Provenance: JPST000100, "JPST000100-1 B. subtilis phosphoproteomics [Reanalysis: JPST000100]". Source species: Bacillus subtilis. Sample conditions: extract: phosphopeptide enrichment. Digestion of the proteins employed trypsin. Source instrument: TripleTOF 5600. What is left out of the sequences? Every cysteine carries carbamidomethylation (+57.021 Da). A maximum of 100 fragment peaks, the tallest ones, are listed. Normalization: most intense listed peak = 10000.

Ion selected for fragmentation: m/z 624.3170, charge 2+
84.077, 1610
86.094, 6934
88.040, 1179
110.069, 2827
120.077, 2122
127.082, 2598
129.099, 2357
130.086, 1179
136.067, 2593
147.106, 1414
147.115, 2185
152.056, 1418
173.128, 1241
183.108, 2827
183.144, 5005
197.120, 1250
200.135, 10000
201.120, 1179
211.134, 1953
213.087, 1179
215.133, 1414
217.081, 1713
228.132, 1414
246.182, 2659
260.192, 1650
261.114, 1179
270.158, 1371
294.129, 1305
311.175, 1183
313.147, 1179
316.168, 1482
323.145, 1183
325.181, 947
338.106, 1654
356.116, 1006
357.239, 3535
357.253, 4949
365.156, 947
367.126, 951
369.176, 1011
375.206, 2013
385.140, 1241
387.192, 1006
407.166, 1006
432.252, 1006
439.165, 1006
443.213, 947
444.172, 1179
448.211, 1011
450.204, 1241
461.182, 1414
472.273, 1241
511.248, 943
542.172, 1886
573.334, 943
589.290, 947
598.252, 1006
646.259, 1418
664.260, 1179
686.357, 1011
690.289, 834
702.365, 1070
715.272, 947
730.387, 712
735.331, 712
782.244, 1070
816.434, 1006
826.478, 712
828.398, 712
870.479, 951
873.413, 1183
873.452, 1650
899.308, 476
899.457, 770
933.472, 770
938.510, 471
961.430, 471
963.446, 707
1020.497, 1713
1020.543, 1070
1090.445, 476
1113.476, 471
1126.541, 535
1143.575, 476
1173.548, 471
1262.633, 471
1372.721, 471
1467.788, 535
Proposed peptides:
1. NLFGNETDPIK	very high, 99%
Error: +0.1 ppm; Explained intensity: 19%; Cleavages seen: 7 of 10; Source protein: UPF0111 protein YkaA (ykaA, O34454); Location: 162-172; Taxon: Bacillus subtilis; Observed mass: 1246.619 Da
Ion assignments: immonium L/I (86.094), immonium D (88.040), y1-NH3 (130.086), y1 (147.115), b2 (228.132), y3 (357.253), b3 (375.206), y4 (472.273), y5 (573.334), y6 (702.365), y9 (1020.497)